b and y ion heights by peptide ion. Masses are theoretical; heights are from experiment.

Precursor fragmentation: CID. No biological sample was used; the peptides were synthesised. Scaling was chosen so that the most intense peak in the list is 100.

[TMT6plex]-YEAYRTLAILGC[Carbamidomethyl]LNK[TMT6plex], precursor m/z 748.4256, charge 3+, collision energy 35
> 1117.660(6) y8
> 1046.623(6) y7
> 1013.525(12) b6
> 934.501(50) b14++
> 933.539(31) y6
> 926.022(12) y14++
> 877.479(25) b13++
> 861.500(31) y13++
> 820.455(56) y5
> 763.433(12) y4
> 756.377(6) b4
> 740.922(25) b11++
> 712.411(100) b10++
> 666.400(19) y10++
> 655.869(38) b9++
> 615.876(6) y9++
> 603.403(25) y3
> 599.327(25) b8++
> 593.313(6) b3
> 563.808(25) b7++
> 523.815(12) y7++
> 522.276(12) b2
> 507.266(6) b6++
> 490.319(31) y2
> 456.742(25) b5++
> 376.276(50) y1

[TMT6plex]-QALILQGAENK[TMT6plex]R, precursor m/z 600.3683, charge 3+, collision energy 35
> 1441.869(2) y11
> 1267.721(3) b10
> 1257.748(4) y9
> 1153.678(13) b9
> 1144.664(10) y8
> 1031.579(8) y7
> 1024.635(6) b8
> 953.598(7) b7
> 903.521(24) y6
> 896.577(16) b6
> 846.500(5) y5
> 812.993(66) b11++
> 775.462(9) y4
> 768.518(42) b5
> 721.438(82) y11++
> 685.919(33) y10++
> 655.434(100) b4
> 646.420(9) y3
> 629.377(50) y9++
> 572.835(27) y8++
> 542.350(70) b3
> 532.377(3) y2
> 516.293(20) y7++
> 452.264(17) y6++
> 429.266(32) b2
> 423.753(5) y5++
> 388.235(5) y4++
> 358.229(41) b1
> 323.714(46) y3++
> 266.692(3) y2++
> 175.119(6) y1

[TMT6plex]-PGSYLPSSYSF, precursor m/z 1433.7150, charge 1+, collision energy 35
> 1268.636(28) b10
> 1181.604(29) b9
> 1018.541(20) b8
> 931.509(11) b7
> 844.477(3) b6
> 800.383(4) y7
> 747.424(100) b5
> 687.298(6) y6
> 634.340(52) b4
> 471.276(12) b3

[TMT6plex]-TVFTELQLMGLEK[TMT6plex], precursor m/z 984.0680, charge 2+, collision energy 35
> 1636.918(16) y12
> 1591.860(19) b12
> 1537.850(35) y11
> 1462.818(15) b11
> 1390.781(37) y10
> 1349.734(19) b10
> 1292.712(38) b9
> 1289.734(23) y9
> 1161.672(96) b8
> 1160.691(53) y8
> 1048.588(91) b7
> 1047.607(39) y7
> 920.529(73) b6
> 919.548(69) y6
> 807.445(100) b5
> 806.464(85) y5
> 678.402(20) b4
> 675.424(87) y4
> 618.402(13) y3
> 580.849(1) y8++
> 577.355(28) b3
> 505.318(24) y2
> 460.278(1) y6++
> 430.286(29) b2
> 376.276(33) y1
> 331.218(15) b1

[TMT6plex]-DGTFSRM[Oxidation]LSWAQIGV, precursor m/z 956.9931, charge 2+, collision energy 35
> 1625.794(1) b12
> 1568.789(11) y14
> 1497.736(5) b11
> 1426.699(5) b10
> 1410.720(1) y12
> 1263.651(2) y11
> 1240.619(2) b9
> 1176.619(3) y10
> 1153.587(5) b8
> 898.454(24) b14++
> 893.468(8) b6
> 869.943(72) b13++
> 813.401(100) b12++
> 760.399(2) y7
> 756.387(1) y13++
> 749.372(11) b11++
> 737.367(2) b5
> 713.853(9) b10++
> 673.367(2) y6
> 650.335(4) b4
> 620.813(2) b9++
> 577.297(1) b8++
> 503.266(2) b3
> 487.287(2) y5
> 416.250(1) y4
> 345.197(15) b1

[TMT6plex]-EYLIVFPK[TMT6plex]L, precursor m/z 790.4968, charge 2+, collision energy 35
> 1221.781(18) y8
> 1091.634(2) b7
> 1058.718(21) y7
> 994.581(50) b6
> 945.633(39) y6
> 847.513(74) b5
> 832.549(57) y5
> 748.444(74) b4
> 733.481(100) y4
> 724.950(64) b8++
> 635.360(68) b3
> 611.394(6) y8++
> 586.413(95) y3
> 522.276(31) b2
> 489.360(5) y2
> 473.320(2) y6++
> 416.778(1) y5++
> 359.213(19) b1

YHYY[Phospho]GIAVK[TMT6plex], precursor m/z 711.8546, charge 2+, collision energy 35
> 1122.580(100) y7
> 1047.434(62) b8
> 959.516(36) y6
> 948.365(29) b7
> 877.328(43) b6
> 764.244(7) b5
> 716.487(8) y5
> 659.465(15) y4
> 630.323(55) y8++
> 561.794(7) y7++
> 546.381(65) y3
> 524.220(3) b8++
> 475.344(31) y2
> 474.686(3) b7++
> 464.193(32) b3
> 376.276(81) y1
> 358.747(2) y5++
> 301.130(71) b2

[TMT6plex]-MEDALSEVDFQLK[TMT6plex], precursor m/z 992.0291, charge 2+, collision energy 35
> 1622.848(9) y12
> 1607.782(14) b12
> 1494.698(20) b11
> 1493.805(16) y11
> 1378.778(79) y10
> 1366.640(11) b10
> 1307.741(19) y9
> 1219.571(93) b9
> 1194.657(51) y8
> 1107.625(17) y7
> 1104.544(24) b8
> 1005.476(26) b7
> 978.582(14) y6
> 879.514(31) y5
> 876.433(17) b6
> 789.401(45) b5
> 764.487(97) y4
> 676.317(36) b4
> 617.418(10) y3
> 605.280(100) b3
> 490.253(19) b2
> 489.360(19) y2
> 376.276(19) y1
> 361.211(7) b1

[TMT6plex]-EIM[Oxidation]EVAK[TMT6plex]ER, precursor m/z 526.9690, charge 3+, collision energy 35
> 847.443(2) b5
> 748.375(19) b4
> 732.457(2) y4
> 702.894(61) b8++
> 661.419(1) y3
> 638.373(9) b7++
> 619.332(3) b3
> 610.847(7) y8++
> 480.787(3) y6++
> 472.297(17) b2
> 416.266(100) y5++
> 366.732(5) y4++
> 359.213(7) b1
> 331.213(4) y3++
> 304.162(1) y2
> 175.119(13) y1

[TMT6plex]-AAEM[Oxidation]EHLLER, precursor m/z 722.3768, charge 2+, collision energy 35
> 1269.635(46) b9
> 1143.546(19) y9
> 1140.592(8) b8
> 1072.509(11) y8
> 1027.508(8) b7
> 943.467(26) y7
> 914.424(11) b6
> 796.431(15) y6
> 777.365(53) b5
> 667.389(100) y5
> 648.322(37) b4
> 635.321(35) b9++
> 572.277(6) y9++
> 570.800(13) b8++
> 536.758(2) y8++
> 530.330(14) y4
> 514.258(24) b7++
> 501.287(57) b3
> 472.237(2) y7++
> 457.716(22) b6++
> 417.246(11) y3
> 372.244(17) b2
> 304.162(6) y2
> 301.207(22) b1

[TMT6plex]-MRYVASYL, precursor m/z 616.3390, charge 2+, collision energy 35
> 1100.576(10) b7
> 937.513(27) b6
> 871.467(5) y7
> 850.481(16) b5
> 779.444(8) b4
> 680.375(3) b3
> 552.303(2) y5
> 550.792(100) b7++
> 517.312(11) b2
> 469.260(58) b6++
> 425.744(12) b5++
> 390.225(8) b4++
> 382.197(5) y3
> 361.211(3) b1
> 295.165(12) y2

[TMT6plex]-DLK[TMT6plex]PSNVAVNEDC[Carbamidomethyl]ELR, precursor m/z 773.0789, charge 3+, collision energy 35
> 1502.690(19) y13
> 1405.638(2) y12
> 1382.841(5) b9
> 1283.772(5) b8
> 1212.735(3) b7
> 1204.563(6) y10
> 1113.667(2) b6
> 1105.494(39) y9
> 1072.059(30) b15++
> 1034.457(41) y8
> 1015.517(60) b14++
> 999.624(1) b5
> 987.020(63) y15++
> 950.996(8) b13++
> 935.389(43) y7
> 930.478(10) y14++
> 912.592(2) b4
> 870.980(100) b12++
> 821.346(16) y6
> 815.539(19) b3
> 813.467(29) b11++
> 751.849(63) y13++
> 748.945(34) b10++
> 703.322(2) y12++
> 692.303(81) y5
> 659.806(3) y11++
> 642.390(93) b8++
> 606.871(64) b7++
> 602.785(2) y10++
> 577.276(75) y4
> 557.337(55) b6++
> 517.732(1) y8++
> 500.316(8) b5++
> 468.198(2) y7++
> 458.281(13) b2
> 456.800(4) b4++
> 417.246(2) y3
> 411.177(2) y6++
> 408.273(18) b3++
> 345.197(38) b1
> 289.142(3) y4++
> 288.203(18) y2

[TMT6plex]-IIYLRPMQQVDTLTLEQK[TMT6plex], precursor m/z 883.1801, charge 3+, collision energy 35
> 1801.024(3) b13
> 1759.946(4) y13
> 1687.940(1) b12
> 1586.893(5) b11
> 1531.853(1) y11
> 1471.866(3) b10
> 1403.794(3) y10
> 1372.797(4) b9
> 1275.736(5) y9
> 1244.739(26) b8
> 1176.667(15) y8
> 1153.143(57) y17++
> 1136.632(16) b17++
> 1116.680(3) b7
> 1096.601(23) y16++
> 1072.603(39) b16++
> 1061.640(59) y7
> 1015.069(6) y15++
> 1008.082(8) b15++
> 985.640(2) b6
> 960.593(11) y6
> 958.527(5) y14++
> 951.540(30) b14++
> 901.016(17) b13++
> 888.587(5) b5
> 847.509(48) y5
> 844.474(14) b12++
> 831.950(8) y12++
> 793.950(100) b11++
> 766.430(4) y11++
> 746.461(29) y4
> 736.436(32) b10++
> 732.486(8) b4
> 702.401(3) y10++
> 686.902(23) b9++
> 638.372(5) y9++
> 633.377(32) y3
> 622.873(6) b8++
> 619.402(9) b3
> 588.837(3) y8++
> 558.844(2) b7++
> 531.324(3) y7++
> 504.334(29) y2
> 493.323(2) b6++
> 480.800(1) y6++
> 456.338(10) b2
> 444.797(5) b5++
> 424.258(1) y5++
> 376.276(34) y1
> 373.734(1) y4++
> 343.254(19) b1

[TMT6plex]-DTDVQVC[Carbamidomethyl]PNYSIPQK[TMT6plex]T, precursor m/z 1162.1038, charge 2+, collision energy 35
> 1979.010(2) y15
> 1762.936(8) y13
> 1663.868(5) y12
> 1621.773(27) b12
> 1535.809(8) y11
> 1508.689(11) b11
> 1436.740(25) y10
> 1421.657(9) b10
> 1276.710(34) y9
> 1258.594(5) b9
> 1179.657(2) y8
> 1144.551(16) b8
> 1102.575(28) b15++
> 1065.614(6) y7
> 1047.498(35) b7
> 902.551(11) y6
> 887.467(34) b6
> 815.519(8) y5
> 788.399(32) b5
> 702.435(100) y4
> 660.340(12) b4
> 605.382(2) y3
> 561.272(29) b3
> 477.323(5) y2
> 446.245(2) b2
> 345.197(7) b1